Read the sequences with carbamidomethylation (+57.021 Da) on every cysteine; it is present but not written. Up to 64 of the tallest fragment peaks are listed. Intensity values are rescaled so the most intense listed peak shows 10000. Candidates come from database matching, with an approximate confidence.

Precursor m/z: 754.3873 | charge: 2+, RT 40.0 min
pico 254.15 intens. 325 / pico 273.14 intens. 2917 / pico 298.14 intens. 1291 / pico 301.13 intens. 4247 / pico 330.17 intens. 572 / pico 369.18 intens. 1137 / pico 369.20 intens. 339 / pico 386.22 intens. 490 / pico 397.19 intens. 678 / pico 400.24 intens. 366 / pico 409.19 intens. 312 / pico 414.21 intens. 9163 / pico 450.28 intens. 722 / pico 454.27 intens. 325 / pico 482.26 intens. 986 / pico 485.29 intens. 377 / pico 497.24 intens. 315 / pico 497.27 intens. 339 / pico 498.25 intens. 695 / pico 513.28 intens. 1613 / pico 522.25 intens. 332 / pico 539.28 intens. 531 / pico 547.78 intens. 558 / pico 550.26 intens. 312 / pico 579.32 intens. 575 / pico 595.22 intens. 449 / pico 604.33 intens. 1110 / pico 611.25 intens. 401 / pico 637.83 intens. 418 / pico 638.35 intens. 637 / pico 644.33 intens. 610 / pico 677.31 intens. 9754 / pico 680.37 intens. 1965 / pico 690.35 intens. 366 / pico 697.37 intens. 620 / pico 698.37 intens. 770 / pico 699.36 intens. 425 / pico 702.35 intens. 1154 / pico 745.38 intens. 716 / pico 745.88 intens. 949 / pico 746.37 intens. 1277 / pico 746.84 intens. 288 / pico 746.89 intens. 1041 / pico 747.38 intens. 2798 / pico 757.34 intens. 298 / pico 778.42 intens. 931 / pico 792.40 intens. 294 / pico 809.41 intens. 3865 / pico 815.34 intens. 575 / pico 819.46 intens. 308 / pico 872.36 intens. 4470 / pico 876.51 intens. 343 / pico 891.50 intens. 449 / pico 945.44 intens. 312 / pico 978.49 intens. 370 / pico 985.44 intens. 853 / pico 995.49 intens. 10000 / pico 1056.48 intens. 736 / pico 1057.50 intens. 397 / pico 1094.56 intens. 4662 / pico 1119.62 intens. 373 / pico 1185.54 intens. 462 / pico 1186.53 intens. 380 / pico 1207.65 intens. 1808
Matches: {"NWLVWETEFKR": "99%"}
Molecular formula: C72H102N18O18; Calculated mass: 1506.7619 Da; Mass error: -1.3 ppm; From protein: Histidine biosynthesis bifunctional protein HisB (hisB, A0AAC9D575); Position in protein: 298-308; Order taken from the database: F9-R11
Peak assignments:
pico 254.15 intens. 325 [?] / pico 273.14 intens. 2917 [a2] / pico 298.14 intens. 1291 [?] / pico 301.13 intens. 4247 [b2] / pico 330.17 intens. 572 [?] / pico 369.18 intens. 1137 [?] / pico 369.20 intens. 339 [?] / pico 386.22 intens. 490 [a3] / pico 397.19 intens. 678 [b3-NH3] / pico 400.24 intens. 366 [?] / pico 409.19 intens. 312 [?] / pico 414.21 intens. 9163 [b3] / pico 450.28 intens. 722 [y3] / pico 454.27 intens. 325 [?] / pico 482.26 intens. 986 [?] / pico 485.29 intens. 377 [a4] / pico 497.24 intens. 315 [?] / pico 497.27 intens. 339 [?] / pico 498.25 intens. 695 [y7^2+] / pico 513.28 intens. 1613 [b4] / pico 522.25 intens. 332 [?] / pico 539.28 intens. 531 [y8-NH3^2+] / pico 547.78 intens. 558 [y8^2+] / pico 550.26 intens. 312 [?] / pico 579.32 intens. 575 [y4] / pico 595.22 intens. 449 [?] / pico 604.33 intens. 1110 [y9^2+] / pico 611.25 intens. 401 [?] / pico 637.83 intens. 418 [?] / pico 638.35 intens. 637 [?] / pico 644.33 intens. 610 [?] / pico 677.31 intens. 9754 [?] / pico 680.37 intens. 1965 [y5] / pico 690.35 intens. 366 [?] / pico 697.37 intens. 620 [y10^2+] / pico 698.37 intens. 770 [?] / pico 699.36 intens. 425 [b5] / pico 702.35 intens. 1154 [?] / pico 745.38 intens. 716 [precursor-H2O^2+] / pico 745.88 intens. 949 [precursor-NH3^2+] / pico 746.37 intens. 1277 [precursor-NH3^2+ isotope] / pico 746.84 intens. 288 [?] / pico 746.89 intens. 1041 [?] / pico 747.38 intens. 2798 [?] / pico 757.34 intens. 298 [?] / pico 778.42 intens. 931 [?] / pico 792.40 intens. 294 [y6-NH3] / pico 809.41 intens. 3865 [y6] / pico 815.34 intens. 575 [?] / pico 819.46 intens. 308 [?] / pico 872.36 intens. 4470 [?] / pico 876.51 intens. 343 [?] / pico 891.50 intens. 449 [?] / pico 945.44 intens. 312 [?] / pico 978.49 intens. 370 [?] / pico 985.44 intens. 853 [?] / pico 995.49 intens. 10000 [y7] / pico 1056.48 intens. 736 [?] / pico 1057.50 intens. 397 [?] / pico 1094.56 intens. 4662 [y8] / pico 1119.62 intens. 373 [?] / pico 1185.54 intens. 462 [?] / pico 1186.53 intens. 380 [?] / pico 1207.65 intens. 1808 [y9]

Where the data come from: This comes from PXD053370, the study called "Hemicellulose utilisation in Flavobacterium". Taxonomy: Flavobacterium sp. F52. The sample: material: whole cells; medium: minimal A medium with glucose. Digestion enzyme: trypsin. Instrument: Orbitrap Fusion.